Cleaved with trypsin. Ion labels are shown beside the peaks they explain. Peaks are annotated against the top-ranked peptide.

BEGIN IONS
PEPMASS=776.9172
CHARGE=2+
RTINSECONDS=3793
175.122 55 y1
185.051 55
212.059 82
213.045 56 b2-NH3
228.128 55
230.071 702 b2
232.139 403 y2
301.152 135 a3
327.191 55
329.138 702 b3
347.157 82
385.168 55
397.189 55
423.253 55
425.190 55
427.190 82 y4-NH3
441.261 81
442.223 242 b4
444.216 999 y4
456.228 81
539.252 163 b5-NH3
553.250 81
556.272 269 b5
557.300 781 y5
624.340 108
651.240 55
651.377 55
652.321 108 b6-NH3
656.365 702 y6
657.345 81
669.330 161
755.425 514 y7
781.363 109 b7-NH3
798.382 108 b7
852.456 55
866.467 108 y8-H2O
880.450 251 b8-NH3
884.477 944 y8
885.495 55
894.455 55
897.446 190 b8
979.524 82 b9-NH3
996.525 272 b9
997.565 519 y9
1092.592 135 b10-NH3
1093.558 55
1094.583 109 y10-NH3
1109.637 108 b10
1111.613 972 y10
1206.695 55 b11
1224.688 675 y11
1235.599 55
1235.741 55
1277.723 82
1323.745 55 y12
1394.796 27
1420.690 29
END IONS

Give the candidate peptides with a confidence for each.
DNVINLEVVLPDGR
Probability correct: 99%
Other possibilities: -

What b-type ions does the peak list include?
b2, b3, b4, b5, b7, b8, b9, b10 and b11.

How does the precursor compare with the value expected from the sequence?
Taking 776.9201 as the calculated m/z, the error equals -3.7 ppm.

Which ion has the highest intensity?
The peak at m/z 444.216 comes from y4, that is, the last 4 residues (PDGR), charge 1+.

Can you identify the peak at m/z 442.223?
m/z 442.223 is assigned as b4, that is, the first 4 residues (DNVI), charge 1+.